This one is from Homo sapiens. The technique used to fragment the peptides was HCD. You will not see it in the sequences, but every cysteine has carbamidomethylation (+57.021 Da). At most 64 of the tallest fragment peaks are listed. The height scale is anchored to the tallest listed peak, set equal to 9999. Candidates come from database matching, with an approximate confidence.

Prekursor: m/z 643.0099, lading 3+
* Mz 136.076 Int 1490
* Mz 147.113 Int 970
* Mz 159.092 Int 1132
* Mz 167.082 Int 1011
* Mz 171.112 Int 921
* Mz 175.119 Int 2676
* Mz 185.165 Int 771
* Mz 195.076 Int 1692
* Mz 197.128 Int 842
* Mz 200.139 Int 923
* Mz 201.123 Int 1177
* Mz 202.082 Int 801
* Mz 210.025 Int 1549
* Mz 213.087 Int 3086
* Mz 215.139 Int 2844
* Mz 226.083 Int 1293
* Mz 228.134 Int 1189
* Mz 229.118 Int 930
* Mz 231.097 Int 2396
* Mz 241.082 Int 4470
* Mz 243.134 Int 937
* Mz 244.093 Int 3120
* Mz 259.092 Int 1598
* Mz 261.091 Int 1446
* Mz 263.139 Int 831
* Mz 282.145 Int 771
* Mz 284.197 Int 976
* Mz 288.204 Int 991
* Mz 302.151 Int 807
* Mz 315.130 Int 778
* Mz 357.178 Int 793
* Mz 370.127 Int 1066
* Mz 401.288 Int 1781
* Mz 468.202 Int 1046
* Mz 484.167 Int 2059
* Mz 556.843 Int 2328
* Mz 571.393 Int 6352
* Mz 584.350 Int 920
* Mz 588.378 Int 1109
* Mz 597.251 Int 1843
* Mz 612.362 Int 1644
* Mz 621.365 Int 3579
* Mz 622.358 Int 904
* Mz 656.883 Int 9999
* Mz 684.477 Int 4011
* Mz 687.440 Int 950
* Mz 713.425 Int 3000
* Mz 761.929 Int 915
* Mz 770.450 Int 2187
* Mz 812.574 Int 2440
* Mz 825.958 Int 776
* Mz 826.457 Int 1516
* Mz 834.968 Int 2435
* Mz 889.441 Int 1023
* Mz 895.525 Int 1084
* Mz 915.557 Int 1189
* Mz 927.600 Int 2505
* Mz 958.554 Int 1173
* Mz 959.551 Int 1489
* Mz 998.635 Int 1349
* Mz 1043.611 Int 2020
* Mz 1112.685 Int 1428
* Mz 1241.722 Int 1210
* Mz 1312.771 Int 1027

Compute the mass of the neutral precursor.
It comes to 1926.008 Da, via (m/z − 1.00728) × 3.

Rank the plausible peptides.
EEENLAENADKLGIILR (very high, 99%)

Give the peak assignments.
- int LG, 171.112
- y1, 175.119
- int NL-CO, 200.139
- int EN-H2O, 226.083
- int NL, 228.134
- a2, 231.097
- b2-H2O, 241.082
- int EN, 244.093
- b2, 259.092
- int LGI, 284.197
- y2, 288.204
- int AEN, 315.130
- int ENL, 357.178
- b3-H2O, 370.127
- y3, 401.288
- b4-H2O, 484.167
- y10^2, 556.843
- y5, 571.393
- b5-H2O, 597.251
- y11-H2O^2, 612.362
- y11^2, 621.365
- y12^2, 656.883
- y6, 684.477
- y13^2, 713.425
- y14-NH3^2, 761.929
- y14^2, 770.450
- y7, 812.574
- y15-H2O^2, 825.958
- y15-NH3^2, 826.457
- y15^2, 834.968
- y8, 927.600
- y9, 998.635
- y10, 1112.685
- y11, 1241.722
- y12, 1312.771